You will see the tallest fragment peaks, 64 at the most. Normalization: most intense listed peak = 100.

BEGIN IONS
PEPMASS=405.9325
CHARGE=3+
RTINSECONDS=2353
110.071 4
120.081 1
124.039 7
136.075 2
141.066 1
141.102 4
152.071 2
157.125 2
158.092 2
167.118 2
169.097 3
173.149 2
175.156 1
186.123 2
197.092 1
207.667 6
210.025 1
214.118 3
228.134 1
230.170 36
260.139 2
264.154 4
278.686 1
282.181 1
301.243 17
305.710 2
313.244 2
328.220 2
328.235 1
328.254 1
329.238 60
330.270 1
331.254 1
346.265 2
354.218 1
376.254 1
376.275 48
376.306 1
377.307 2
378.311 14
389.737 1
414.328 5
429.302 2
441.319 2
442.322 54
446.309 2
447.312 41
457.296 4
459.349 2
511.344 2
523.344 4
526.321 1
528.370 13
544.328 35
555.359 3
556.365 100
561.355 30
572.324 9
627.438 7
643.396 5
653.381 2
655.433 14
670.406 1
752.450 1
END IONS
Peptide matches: {"(tmt)-VINVNAK(tmt)": "99%"}
Modifications: a TMT 6/10/11-plex tag on the N-terminus and a TMT 6/10/11-plex tag on K7
Formula: C49[13C]8H100N12[15N]2O14
Calculated mass: 1214.7753 Da
Error: +0.3 ppm
Share of listed intensity explained: 80%
Bond coverage: 6 of 6
Order not shown by the fragments: none
Labelled peaks:
* 186.123 = NV-CO internal
* 214.118 = NV internal
* 228.134 = IN internal
* 230.170 = whole tag
* 301.243 = a1
* 329.238 = b1
* 376.275 = y1
* 414.328 = a2
* 429.302 = y2-H2O
* 442.322 = b2
* 447.312 = y2
* 528.370 = a3
* 544.328 = y3-NH3
* 556.365 = b3
* 561.355 = y3
* 627.438 = a4
* 643.396 = y4-NH3
* 655.433 = b4
* 752.450 = b5-NH3

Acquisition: This sample is of Mus musculus origin. Sample details: strain: C57BL/6N; sex: male and female mixed in TMT set. The peptides result from digestion with trypsin. Mass spectrometer Orbitrap Exploris 240, fragmentation HCD.